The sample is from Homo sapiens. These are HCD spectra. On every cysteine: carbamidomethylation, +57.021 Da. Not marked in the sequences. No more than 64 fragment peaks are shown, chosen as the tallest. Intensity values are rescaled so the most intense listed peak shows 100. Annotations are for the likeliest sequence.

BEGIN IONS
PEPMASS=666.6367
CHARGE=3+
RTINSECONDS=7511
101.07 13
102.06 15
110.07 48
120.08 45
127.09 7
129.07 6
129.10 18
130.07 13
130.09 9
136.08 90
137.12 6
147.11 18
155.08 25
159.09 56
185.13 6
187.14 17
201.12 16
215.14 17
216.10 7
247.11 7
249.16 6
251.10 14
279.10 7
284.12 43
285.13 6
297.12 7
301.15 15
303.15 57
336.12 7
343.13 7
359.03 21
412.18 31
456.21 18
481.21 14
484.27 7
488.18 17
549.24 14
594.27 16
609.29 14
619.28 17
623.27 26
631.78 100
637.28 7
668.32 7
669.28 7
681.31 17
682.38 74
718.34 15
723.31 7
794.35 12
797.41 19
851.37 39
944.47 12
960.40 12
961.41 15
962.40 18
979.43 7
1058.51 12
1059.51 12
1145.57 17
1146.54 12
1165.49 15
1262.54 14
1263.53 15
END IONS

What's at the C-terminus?
F, phenylalanine.

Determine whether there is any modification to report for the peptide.
No, none to report.

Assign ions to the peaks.
imm Q at 101.07; imm E at 102.06; imm H at 110.07; imm F at 120.08; PG-CO internal at 127.09; GA internal at 129.07; imm Y at 136.08; PG internal at 155.08; TI-CO internal at 187.14; TI internal at 215.14; a2 at 251.10; b2 at 279.10; PGE internal at 284.12; y2 at 303.15; b3 at 336.12; PGEQ internal at 412.18; y8-H2O++ at 481.21; y4 at 594.27; a6 at 609.29; b6-H2O at 619.28; y11-NH3++ at 623.27; y11++ at 631.78; b6 at 637.28; y12++ at 681.31; b7-H2O at 718.34; y5 at 723.31; y6 at 794.35; y7 at 851.37; y8-H2O at 961.41; y8-NH3 at 962.40; y8 at 979.43; y10 at 1165.49; y11 at 1262.54

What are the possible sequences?
YDGSTIVPGEQGAEYQHF (high, 99%)

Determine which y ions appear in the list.
y2, y4, y5, y6, y7, y8, y10, y11 and y12.

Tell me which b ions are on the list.
b2, b3 and b6.

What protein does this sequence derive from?
Coactosin-like protein (COTL1, Q14019), residues 31 to 48.

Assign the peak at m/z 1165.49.
At m/z 1165.49 the ion is y10, which denotes the last 10 residues (GEQGAEYQHF), charge 1+.